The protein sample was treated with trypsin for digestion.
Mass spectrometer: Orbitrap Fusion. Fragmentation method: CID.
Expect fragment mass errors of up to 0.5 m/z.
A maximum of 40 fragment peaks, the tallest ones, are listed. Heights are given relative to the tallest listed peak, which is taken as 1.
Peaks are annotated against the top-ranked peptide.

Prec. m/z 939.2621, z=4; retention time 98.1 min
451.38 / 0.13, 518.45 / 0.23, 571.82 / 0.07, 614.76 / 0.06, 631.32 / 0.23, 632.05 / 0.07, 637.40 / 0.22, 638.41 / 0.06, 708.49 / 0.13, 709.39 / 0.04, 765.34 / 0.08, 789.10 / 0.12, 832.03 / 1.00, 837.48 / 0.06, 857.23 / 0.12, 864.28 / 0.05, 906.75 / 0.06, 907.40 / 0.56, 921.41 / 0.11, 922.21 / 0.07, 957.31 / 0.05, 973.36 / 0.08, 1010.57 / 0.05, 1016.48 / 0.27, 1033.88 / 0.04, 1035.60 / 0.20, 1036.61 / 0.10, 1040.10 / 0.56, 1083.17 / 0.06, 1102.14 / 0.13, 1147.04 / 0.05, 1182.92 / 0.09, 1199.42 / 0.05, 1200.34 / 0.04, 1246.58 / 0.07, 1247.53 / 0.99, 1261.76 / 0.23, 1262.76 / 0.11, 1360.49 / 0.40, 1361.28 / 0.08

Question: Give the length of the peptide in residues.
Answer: Residues: 22.

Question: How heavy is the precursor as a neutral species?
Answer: The expression (m/z − 1.00728) × 4 evaluates to 3753.019 Da.

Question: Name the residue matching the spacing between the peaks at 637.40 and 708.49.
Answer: Gap: 71.09 | Match: alanine (A) | Residue mass: 71.04

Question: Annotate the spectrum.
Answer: 451.38 = y1 +K(+304.21), 637.40 = y2 +W, 708.49 = y3 +A, 837.48 = y4 +E, 1035.60 = y6 +PT, 518.45 = y6(2+), 1261.76 = y8 +PE, 631.32 = y8(2+), 957.31 = y14(2+), 857.23 = b7(2+), 1083.17 = b11(2+), 1147.04 = b12(2+) +Q, 1182.92 = b13(2+) +A, 789.10 = b13(3+), 1247.53 = b14(2+) +E, 832.03 = b14(3+), 1360.49 = b16(2+) +PE, 907.40 = b16(3+), 1016.48 = b19(3+) +PTE, 1040.10 = b20(3+) +A, 1102.14 = b21(3+) +W, 921.41 = b8(2+) or y5-17, 638.41 = y2 M+1, 709.39 = y3 M+1, 1262.76 = y8 M+1

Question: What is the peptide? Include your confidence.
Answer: (+304.21)-AEVK(+304.21)K(+304.21)EDEPPEQAEPEPTEAWK(+304.21)
Confidence in the match: almost certain

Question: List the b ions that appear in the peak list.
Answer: b7, b11, b12, b13, b14, b16, b19, b20 and b21.

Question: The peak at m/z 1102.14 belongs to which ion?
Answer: m/z 1102.14 corresponds to b21(3+), i.e. the first 21 residues (AEVKKEDEPPEQAEPEPTEAW), charge 3+.

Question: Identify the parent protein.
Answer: Protein 4.1 (EPB41, P11171), residues 594 to 615.